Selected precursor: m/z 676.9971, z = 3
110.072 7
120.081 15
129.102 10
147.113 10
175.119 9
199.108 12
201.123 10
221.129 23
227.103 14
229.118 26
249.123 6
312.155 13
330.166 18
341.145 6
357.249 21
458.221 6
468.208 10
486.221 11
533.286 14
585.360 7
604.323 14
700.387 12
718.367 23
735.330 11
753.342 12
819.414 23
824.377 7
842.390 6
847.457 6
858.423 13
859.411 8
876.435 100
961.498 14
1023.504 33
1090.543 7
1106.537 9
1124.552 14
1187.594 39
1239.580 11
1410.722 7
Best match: TPESAPTSAPENFDVEPIK 70% / TPESAPTSAPENFDVEPLK 30%
The sequence fits with Ile and with Leu.
Precursor neutral mass: 2027.969 Da
Identified fragments for the leading candidate:
1187.594: y10
357.249: y3
120.081: imm F
961.498: y8
199.108: b2
700.387: y6
753.342: b8-H2O
486.221: b5
468.208: b5-H2O
129.102: y1-H2O
147.113: y1
824.377: b9-H2O
585.360: y5
1090.543: y9
847.457: y7
458.221: a5
842.390: b9
341.145: internal PEN

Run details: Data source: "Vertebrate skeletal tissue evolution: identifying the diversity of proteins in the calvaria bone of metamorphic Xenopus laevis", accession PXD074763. In terms of species, the sample is from Xenopus laevis. The sample: material: calvaria bone (frontoparietal); time: stage NF60 (metamorphic tadpole). Protein cleavage by trypsin. The instrument used was Q Exactive HF-X. Where isotope peaks gave a fragment's charge, it was converted to its singly charged m/z.